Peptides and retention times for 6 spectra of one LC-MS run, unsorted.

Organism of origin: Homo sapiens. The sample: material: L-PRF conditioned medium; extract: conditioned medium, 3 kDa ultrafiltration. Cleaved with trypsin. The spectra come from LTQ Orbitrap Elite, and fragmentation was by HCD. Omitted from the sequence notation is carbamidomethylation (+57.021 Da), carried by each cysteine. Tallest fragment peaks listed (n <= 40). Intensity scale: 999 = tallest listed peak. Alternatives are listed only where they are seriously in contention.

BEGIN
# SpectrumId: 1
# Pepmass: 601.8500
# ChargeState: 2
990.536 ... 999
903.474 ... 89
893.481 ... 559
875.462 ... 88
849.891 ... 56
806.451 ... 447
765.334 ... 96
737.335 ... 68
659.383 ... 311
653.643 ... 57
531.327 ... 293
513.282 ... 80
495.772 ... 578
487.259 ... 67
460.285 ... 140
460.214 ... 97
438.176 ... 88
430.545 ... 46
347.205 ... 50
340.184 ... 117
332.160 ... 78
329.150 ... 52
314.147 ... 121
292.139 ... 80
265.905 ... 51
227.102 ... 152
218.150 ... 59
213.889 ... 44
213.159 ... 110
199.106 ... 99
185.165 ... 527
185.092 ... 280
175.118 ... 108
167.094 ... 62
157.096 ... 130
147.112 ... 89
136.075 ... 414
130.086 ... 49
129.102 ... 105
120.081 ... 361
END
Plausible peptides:
- VIPSFQALTAR	99%
Annotated peaks: imm F at 120.081, PS-CO internal at 157.096, y1 at 175.118, PS internal at 185.092, a2 at 185.165, b2 at 213.159, PSF-H2O internal at 314.147, PSF internal at 332.160, y3 at 347.205, y4 at 460.285, y9-NH3 2+ at 487.259, y9 2+ at 495.772, y5 at 531.327, y6 at 659.383, y7 at 806.451, y8-H2O at 875.462, y8 at 893.481, y9 at 990.536
Recorded at 151.6 min

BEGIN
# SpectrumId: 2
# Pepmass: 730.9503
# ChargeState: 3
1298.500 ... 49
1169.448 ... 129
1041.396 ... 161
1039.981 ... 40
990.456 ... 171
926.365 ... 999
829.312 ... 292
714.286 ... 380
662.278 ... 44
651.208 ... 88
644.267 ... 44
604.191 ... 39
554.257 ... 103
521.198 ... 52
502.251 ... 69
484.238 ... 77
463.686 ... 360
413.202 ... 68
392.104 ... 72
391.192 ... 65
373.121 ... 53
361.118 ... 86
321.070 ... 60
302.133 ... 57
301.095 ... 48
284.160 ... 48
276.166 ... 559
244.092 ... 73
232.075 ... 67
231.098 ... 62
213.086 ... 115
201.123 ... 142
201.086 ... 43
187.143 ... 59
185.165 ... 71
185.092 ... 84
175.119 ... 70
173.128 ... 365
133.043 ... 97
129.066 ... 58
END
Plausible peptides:
- SLTEACCAEGADPDCYDTR	99%
Annotated peaks: GA internal at 129.066, imm C(cam) at 133.043, a2 at 173.128, y1 at 175.119, DP-CO internal at 185.092, EA internal at 201.086, b2 at 201.123, DP internal at 213.086, TE internal at 231.098, AC internal at 232.075, GAD internal at 244.092, y2 at 276.166, b3-H2O at 284.160, TEA internal at 302.133, CC internal at 321.070, EAC internal at 361.118, y3 at 391.192, ACC internal at 392.104, b4-H2O at 413.202, y7 2+ at 463.686, b5-H2O at 484.238, b5 at 502.251, y8 2+ at 521.198, y4 at 554.257, b6-H2O at 644.267, PDCYD internal at 651.208, b6 at 662.278, y5 at 714.286, y6 at 829.312, y7 at 926.365, y8 at 1041.396, y10 at 1169.448, y11 at 1298.500
Recorded at 47.5 min

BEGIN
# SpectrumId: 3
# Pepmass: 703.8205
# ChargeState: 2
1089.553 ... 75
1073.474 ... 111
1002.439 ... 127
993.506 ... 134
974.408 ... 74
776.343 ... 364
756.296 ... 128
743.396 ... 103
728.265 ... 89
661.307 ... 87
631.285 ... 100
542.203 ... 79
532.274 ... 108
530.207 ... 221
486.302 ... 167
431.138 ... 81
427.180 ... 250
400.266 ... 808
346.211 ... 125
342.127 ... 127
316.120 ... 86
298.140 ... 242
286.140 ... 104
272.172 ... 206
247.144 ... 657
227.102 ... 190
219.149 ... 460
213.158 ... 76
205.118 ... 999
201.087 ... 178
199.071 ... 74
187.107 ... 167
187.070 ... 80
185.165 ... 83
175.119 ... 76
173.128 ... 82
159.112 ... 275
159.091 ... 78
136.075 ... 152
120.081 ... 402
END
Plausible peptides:
- VFVGEEDPEAESV	99%
Annotated peaks: imm F at 120.081, GE internal at 187.070, y2-H2O at 187.107, EA internal at 201.087, y2 at 205.118, a2 at 219.149, PE internal at 227.102, b2 at 247.144, VGE internal at 286.140, PEA internal at 298.140, EDP internal at 342.127, b3 at 346.211, PEAE internal at 427.180, GEED internal at 431.138, b5 at 532.274, y6 at 631.285, b6 at 661.307, b7 at 776.343, b9 at 1002.439, b10 at 1073.474
Recorded at 82.6 min

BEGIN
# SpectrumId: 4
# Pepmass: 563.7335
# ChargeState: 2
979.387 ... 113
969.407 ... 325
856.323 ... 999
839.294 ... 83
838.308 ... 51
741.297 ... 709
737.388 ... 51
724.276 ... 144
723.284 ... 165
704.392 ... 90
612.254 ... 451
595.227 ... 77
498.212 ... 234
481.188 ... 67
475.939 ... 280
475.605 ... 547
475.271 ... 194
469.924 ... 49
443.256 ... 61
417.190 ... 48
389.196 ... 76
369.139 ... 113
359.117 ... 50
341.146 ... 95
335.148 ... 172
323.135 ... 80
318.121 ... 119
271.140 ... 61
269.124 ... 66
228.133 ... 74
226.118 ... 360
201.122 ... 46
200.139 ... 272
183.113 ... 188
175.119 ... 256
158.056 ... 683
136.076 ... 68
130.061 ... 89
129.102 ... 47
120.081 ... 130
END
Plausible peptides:
- [Carbamyl]-NLDENYCR	90%
Annotated peaks: a1 at 130.061, imm Y at 136.076, b1 at 158.056, y1 at 175.119, b2 at 271.140, y2-NH3 at 318.121, y2 at 335.148, DEN internal at 359.117, b3-NH3 at 369.139, y3-NH3 at 481.188, y3 at 498.212, y4-NH3 at 595.227, y4 at 612.254, y5-H2O at 723.284, y5-NH3 at 724.276, y5 at 741.297, y6-H2O at 838.308, y6-NH3 at 839.294, y6 at 856.323, y7 at 969.407
Recorded at 39.6 min

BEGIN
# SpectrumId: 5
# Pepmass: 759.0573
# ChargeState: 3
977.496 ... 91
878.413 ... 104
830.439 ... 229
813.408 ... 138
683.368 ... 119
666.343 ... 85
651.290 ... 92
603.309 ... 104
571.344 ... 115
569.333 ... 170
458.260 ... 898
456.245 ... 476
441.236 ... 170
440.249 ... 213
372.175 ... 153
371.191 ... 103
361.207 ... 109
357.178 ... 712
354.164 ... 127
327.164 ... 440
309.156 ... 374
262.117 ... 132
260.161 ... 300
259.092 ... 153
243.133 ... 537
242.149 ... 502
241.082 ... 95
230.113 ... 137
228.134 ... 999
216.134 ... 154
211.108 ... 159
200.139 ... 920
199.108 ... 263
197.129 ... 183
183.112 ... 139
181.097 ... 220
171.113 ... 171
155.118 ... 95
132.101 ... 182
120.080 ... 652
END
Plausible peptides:
- NLEVLNFFNNQIEELPTQI	99%
Annotated peaks: imm F at 120.080, y1 at 132.101, PT-CO internal at 171.113, PT-H2O internal at 181.097, PT internal at 199.108, a2 at 200.139, b2-NH3 at 211.108, b2 at 228.134, TQ internal at 230.113, EE-H2O internal at 241.082, y2-H2O at 242.149, y2-NH3 at 243.133, EE internal at 259.092, y2 at 260.161, NF internal at 262.117, PTQ-H2O internal at 309.156, PTQ internal at 327.164, IEE-H2O internal at 354.164, b3 at 357.178, y3 at 361.207, QIE internal at 371.191, IEE internal at 372.175, y4-H2O at 440.249, y4-NH3 at 441.236, b4 at 456.245, y4 at 458.260, b5 at 569.333, y5 at 571.344, b6-NH3 at 666.343, b6 at 683.368, b7-NH3 at 813.408, b7 at 830.439
Recorded at 172.0 min

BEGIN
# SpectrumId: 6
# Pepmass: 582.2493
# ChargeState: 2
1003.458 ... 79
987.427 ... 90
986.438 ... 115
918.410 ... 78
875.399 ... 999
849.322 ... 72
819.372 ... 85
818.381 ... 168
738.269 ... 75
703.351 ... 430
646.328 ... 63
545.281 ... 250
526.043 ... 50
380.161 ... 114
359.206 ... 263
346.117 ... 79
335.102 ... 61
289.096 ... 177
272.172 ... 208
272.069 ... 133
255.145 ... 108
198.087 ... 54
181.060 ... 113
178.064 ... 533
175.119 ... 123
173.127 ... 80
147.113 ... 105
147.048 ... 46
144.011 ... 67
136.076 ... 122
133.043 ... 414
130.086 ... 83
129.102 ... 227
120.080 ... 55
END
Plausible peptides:
- CQGDGTWSPR	99%
Annotated peaks: a1 at 133.043, y1 at 175.119, y2-NH3 at 255.145, b2-NH3 at 272.069, y2 at 272.172, b2 at 289.096, b3 at 346.117, y3 at 359.206, y4 at 545.281, y5 at 646.328, y6 at 703.351, y7 at 818.381, y8 at 875.399, y9-NH3 at 986.438, y9 at 1003.458
Recorded at 28.1 min